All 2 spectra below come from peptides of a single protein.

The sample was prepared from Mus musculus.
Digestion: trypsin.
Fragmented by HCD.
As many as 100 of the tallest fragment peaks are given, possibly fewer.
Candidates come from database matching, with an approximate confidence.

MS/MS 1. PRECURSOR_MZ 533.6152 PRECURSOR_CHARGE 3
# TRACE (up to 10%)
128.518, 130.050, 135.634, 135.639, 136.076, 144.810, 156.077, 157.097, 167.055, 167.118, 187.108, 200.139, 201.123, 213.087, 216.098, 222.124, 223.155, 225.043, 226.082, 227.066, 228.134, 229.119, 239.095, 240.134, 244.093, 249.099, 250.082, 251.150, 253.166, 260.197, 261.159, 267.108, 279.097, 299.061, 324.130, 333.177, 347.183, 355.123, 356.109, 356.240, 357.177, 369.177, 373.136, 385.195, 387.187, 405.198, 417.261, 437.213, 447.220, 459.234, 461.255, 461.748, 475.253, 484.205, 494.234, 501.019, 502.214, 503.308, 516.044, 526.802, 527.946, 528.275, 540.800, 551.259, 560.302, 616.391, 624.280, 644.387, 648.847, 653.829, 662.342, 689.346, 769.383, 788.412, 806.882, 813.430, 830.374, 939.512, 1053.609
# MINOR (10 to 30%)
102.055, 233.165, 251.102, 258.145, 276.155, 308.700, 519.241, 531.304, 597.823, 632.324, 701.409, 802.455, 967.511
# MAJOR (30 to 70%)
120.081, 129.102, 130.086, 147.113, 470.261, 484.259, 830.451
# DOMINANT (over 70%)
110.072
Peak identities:
147.113,y1 +K
276.155,y2 +E
405.198,y3 +E
519.241,y4 +N
632.324,y5 +I
769.383,y6 +H
385.195,y6^2
261.159,b2 +FI
417.261,b3 +R
531.304,b4 +N
644.387,b5 +I
701.409,b6 +G
830.451,b7 +E
967.511,b8 +H
484.259,b8^2
540.800,b9^2 +I
597.823,b10^2 +N
662.342,b11^2 +E
129.102,y1-H2O
130.086,y1-NH3
258.145,y2-H2O
387.187,y3-H2O
502.214,y4-NH3
813.430,b7-NH3
475.253,b8-H2O^2
653.829,b11-NH3^2
233.165,a2
503.308,a4
616.391,a5
802.455,a7
939.512,a8
200.139,internal-NI-CO
216.098,internal-NE-CO
223.155,internal-HI-CO
226.082,internal-NE-H2O
228.134,internal-NI
244.093,internal-NE
249.099,internal-EH-H2O
251.150,internal-HI
267.108,internal-EH
324.130,internal-GEH
355.123,internal-NEE-H2O
357.177,internal-INE
373.136,internal-NEE
437.213,internal-IGEH
494.234,internal-EHIN
102.055,E immonium
110.072,H immonium
120.081,F immonium
Interpretation: FIRNIGEHINEEK
Chance of being right: 99%
Looks chimeric with: DYVEINGEK (2+, m/z 533.76): b2 279.097, y3 333.177, y4 447.220, y5 560.302, y6 689.346, y7 788.412

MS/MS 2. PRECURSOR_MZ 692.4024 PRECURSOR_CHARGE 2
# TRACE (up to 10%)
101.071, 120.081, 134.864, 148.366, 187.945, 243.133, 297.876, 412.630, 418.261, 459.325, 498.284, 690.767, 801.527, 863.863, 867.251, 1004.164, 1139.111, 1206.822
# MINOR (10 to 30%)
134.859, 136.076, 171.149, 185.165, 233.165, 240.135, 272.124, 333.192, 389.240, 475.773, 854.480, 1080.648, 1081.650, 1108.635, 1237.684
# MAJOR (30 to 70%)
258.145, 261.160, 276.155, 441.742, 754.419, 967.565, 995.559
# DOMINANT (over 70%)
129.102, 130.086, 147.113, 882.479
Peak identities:
147.113,y1 +K
276.155,y2 +E
389.240,y3 +L
272.124,b3 +GDV
754.419,b7
882.479,b8 +Q
441.742,b8^2
995.559,b9 +L
498.284,b9^2
1237.684,b11 +LE
129.102,y1-H2O
130.086,y1-NH3
258.145,y2-H2O
854.480,a8
967.565,a9
243.133,internal-LE
101.071,Q immonium
Interpretation: GDVVRVQQLLEK
Chance of being right: 99%

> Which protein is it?
2-5A-dependent ribonuclease (Rnasel, Q05921).

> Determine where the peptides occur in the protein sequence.
GDVVRVQQLLEK (36-47), FIRNIGEHINEEK (664-676).

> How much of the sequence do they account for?
3% of the protein: 25 of 735 residues.